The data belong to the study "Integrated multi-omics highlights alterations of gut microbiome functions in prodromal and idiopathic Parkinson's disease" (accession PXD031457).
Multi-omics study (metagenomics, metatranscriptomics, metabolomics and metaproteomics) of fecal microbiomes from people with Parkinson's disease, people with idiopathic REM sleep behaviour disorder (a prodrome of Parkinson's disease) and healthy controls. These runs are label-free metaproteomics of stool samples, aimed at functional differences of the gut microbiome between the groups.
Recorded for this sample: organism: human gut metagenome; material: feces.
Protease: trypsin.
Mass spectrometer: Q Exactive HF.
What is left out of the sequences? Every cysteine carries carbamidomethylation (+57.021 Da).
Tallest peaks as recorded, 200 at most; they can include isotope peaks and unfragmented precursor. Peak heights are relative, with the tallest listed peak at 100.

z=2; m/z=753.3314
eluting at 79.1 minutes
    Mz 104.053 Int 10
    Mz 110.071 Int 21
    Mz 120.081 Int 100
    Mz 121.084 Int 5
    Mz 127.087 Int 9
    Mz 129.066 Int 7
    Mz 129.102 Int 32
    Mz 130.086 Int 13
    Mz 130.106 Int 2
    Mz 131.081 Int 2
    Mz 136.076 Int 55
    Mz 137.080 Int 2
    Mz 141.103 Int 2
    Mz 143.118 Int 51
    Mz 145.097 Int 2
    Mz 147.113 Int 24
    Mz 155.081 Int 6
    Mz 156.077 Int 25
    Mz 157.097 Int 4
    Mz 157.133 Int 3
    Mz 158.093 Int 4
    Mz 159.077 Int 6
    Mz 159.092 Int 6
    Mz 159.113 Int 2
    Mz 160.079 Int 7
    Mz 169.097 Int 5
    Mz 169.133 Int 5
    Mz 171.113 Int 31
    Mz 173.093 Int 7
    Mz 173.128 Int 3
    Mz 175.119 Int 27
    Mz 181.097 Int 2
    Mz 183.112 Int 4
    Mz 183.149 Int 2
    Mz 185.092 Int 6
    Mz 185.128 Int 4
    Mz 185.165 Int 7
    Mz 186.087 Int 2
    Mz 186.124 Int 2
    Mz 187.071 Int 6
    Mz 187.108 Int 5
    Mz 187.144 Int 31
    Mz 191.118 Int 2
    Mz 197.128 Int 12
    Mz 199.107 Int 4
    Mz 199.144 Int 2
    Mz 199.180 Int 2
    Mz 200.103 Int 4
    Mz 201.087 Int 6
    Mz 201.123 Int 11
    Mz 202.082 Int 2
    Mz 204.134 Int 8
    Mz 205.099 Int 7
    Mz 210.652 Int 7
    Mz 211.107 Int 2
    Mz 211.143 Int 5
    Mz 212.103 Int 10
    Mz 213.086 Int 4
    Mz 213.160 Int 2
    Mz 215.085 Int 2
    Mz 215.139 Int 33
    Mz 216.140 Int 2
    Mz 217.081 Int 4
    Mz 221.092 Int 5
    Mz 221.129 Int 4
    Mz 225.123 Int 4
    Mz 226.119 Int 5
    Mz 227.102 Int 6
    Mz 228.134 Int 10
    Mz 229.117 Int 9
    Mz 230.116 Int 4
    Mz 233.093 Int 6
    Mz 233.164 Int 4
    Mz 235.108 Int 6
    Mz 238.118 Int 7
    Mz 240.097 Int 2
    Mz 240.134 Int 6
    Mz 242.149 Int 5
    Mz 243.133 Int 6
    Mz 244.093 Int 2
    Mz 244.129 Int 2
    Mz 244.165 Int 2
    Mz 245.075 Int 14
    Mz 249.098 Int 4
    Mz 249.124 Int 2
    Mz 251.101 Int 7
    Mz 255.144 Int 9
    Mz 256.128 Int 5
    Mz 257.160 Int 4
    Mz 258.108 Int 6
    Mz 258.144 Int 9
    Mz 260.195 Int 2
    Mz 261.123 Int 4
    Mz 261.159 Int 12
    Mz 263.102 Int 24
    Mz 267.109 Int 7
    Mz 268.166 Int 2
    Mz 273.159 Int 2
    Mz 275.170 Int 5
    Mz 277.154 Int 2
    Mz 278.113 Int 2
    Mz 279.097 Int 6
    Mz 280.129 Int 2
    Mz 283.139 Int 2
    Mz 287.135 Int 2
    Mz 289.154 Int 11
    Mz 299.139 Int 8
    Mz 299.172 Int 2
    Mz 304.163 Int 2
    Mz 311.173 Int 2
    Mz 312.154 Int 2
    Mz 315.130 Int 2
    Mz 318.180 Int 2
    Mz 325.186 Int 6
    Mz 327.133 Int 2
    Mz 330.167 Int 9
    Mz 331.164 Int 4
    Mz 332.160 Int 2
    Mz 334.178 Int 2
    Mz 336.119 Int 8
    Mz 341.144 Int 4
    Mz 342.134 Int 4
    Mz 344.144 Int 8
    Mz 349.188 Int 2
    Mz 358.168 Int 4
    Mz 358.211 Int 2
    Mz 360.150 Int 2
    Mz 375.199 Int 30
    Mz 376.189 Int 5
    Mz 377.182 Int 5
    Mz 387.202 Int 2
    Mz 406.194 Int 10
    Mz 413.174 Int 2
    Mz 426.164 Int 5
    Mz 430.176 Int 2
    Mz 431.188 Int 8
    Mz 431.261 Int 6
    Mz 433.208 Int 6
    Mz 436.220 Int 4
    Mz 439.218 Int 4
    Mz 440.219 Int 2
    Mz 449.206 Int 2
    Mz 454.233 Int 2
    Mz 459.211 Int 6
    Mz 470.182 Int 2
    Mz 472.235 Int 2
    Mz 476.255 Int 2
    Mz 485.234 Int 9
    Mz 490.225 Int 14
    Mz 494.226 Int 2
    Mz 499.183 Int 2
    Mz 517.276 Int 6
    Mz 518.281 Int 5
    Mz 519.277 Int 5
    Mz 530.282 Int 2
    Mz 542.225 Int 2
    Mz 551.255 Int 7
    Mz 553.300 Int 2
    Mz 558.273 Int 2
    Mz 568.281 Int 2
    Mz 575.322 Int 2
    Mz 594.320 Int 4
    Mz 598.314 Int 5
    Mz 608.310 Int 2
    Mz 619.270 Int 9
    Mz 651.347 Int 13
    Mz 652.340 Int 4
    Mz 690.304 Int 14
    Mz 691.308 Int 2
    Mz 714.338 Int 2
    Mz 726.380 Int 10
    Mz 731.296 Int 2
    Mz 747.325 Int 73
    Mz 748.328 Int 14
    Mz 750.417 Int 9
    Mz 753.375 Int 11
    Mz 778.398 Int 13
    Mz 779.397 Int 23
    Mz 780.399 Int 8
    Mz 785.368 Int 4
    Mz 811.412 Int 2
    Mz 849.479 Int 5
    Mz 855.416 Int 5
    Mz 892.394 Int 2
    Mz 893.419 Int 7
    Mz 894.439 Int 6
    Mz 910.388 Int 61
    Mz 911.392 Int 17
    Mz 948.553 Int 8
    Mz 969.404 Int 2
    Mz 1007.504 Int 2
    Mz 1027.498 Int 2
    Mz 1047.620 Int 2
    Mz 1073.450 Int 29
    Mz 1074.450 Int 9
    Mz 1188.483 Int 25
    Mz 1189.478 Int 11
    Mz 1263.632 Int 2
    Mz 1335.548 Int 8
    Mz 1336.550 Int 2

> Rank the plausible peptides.
1. GLFDYYGAEDAER, 99%

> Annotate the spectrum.
ion	m/z
Imm-F	120.081
Imm-F 13C	121.084
int(GA)	129.066
Imm-Y	136.076
Imm-Y 13C	137.080
a2	143.118
y1-17	158.093
int(DA-28)	159.077
b2	171.113
int(AE-28)	173.093
y1	175.119
int(DA)	187.071
int(AE)	201.087
int(ED-28)	217.081
int(YG)	221.092
int(LF-28)	233.164
int(FD-28)	235.108
int(GAE-18)	240.097
int(ED)	245.075
int(DY-28)	251.101
int(GAE)	258.108
int(LF)	261.159
int(FD)	263.102
int(DY)	279.097
y2-17	287.135
int(YY-28)	299.139
y2	304.163
b3	318.180
int(YY)	327.133
y3-17	358.168
y3	375.199
int(LFD)	376.189
int(FDY)	426.164
b4	433.208
y4	490.225
int(DYYG)	499.183
y5	619.270
y6	690.304
y6 13C	691.308
y7	747.325
y7 13C	748.328
y8	910.388
y8 13C	911.392
y9	1073.450
y9 13C	1074.450
y10	1188.483
y10 13C	1189.478
y11	1335.548
y11 13C	1336.550

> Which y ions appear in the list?
y1, y2, y3, y4, y5, y6, y7, y8, y9, y10 and y11.

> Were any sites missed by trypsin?
The peptide contains none.